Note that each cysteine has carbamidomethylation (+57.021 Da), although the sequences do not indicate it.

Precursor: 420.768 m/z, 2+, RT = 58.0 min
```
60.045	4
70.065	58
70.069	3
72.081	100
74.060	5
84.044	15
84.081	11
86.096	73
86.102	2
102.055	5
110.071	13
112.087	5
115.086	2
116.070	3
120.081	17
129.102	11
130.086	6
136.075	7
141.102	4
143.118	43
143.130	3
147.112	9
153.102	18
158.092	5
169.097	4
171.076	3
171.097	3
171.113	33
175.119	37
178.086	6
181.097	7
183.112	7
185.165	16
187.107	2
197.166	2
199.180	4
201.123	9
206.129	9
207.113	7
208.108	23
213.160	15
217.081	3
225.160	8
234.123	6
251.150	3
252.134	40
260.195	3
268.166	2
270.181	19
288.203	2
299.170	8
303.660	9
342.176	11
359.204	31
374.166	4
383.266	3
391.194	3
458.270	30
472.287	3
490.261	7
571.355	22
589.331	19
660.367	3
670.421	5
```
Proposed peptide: GLVLVPSR, 95%
PTMs: none
Chemical formula: C38H69N11O10
Calculated mass: 839.5229 Da
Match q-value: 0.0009
From protein: Probable ATP-dependent RNA helicase DDX28 (DDX28, Q9NUL7)
Protein positions: 206-213
Precursor neutral mass: 839.521 Da
Order not shown by the fragments: G1-L2, P6-S7
Assignments:
  175.12 y1
  359.20 y3
  458.27 y4
  571.36 y5
  670.42 y6
  171.11 b2
  270.18 b3
  383.27 b4
  158.09 y1-NH3
  342.18 y3-NH3
  153.10 b2-H2O
  143.12 a2
  185.17 int. LV-CO
  213.16 int. LV
  60.05 immonium S
  70.07 immonium P
  72.08 immonium V
  86.10 immonium L/I
  112.09 immonium R-NH3

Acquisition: Species in the dataset: Caenorhabditis elegans and Homo sapiens. Protease for the digest: trypsin. Spectra were acquired by HCD fragmentation; the instrument was Q Exactive HF.